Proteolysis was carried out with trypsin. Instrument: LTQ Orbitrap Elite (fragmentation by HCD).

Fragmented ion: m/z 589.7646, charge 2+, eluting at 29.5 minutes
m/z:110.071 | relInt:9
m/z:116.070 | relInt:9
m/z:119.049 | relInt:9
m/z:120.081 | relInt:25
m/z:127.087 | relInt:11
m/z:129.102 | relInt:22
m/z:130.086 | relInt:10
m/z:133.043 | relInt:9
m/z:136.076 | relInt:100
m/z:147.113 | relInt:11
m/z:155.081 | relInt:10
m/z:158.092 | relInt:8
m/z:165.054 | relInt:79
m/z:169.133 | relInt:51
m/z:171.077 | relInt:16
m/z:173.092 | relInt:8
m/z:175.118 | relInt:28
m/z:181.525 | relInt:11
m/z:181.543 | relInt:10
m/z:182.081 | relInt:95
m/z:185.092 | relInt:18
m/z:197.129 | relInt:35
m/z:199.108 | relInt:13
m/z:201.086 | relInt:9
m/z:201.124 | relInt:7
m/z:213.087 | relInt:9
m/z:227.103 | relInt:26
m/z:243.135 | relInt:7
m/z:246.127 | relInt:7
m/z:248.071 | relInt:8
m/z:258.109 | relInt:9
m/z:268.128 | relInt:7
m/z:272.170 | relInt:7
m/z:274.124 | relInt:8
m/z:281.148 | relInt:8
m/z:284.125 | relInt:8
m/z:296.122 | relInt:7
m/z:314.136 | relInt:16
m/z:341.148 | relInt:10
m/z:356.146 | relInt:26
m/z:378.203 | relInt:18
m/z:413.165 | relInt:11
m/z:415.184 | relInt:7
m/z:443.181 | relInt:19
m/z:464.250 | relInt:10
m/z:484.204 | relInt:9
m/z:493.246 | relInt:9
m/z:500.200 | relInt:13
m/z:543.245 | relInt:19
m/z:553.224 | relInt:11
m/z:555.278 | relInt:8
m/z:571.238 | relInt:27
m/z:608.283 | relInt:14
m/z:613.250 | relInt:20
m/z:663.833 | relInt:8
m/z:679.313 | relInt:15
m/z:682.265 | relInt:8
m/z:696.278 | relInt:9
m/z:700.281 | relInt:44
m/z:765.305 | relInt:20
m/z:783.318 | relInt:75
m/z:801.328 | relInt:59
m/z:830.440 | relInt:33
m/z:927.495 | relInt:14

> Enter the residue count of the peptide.
Residues: 11.

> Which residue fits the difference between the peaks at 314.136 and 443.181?
Taking the difference yields 129.045, in agreement with glutamate (E), residue mass 129.043.

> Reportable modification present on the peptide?
No.

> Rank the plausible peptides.
SPEEGAETPVY
How sure: confident, 99%

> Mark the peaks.
Y immonium 136.076 | y1 182.081 | b8-18 783.318 | b8 801.328 | int. PV-28 169.133 | b7 700.281 | int. PV 197.129 | b6 571.238 | int. PEE 356.146 | int. PE 227.103 | int. PEEGAE 613.250 | b4 443.181 | a6 543.245 | b2 185.092 | y3 378.203 | b3 314.136 | int. TP 199.108 | b5 500.200 | int. PEEG 413.165 | b6-18 553.224 | int. PEEGA 484.204 | int. EGA 258.109 | int. AE 201.086 | y2 281.148 | int. AE-28 173.092 | b7-18 682.265 | b3-18 296.122 | a4 415.184

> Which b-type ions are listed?
b2, b3, b4, b5, b6, b7 and b8.

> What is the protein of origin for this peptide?
Carbonyl reductase [NADPH] 1 (Cbr1, P48758), residues 243 to 253; number of other genes with the same peptide: 1.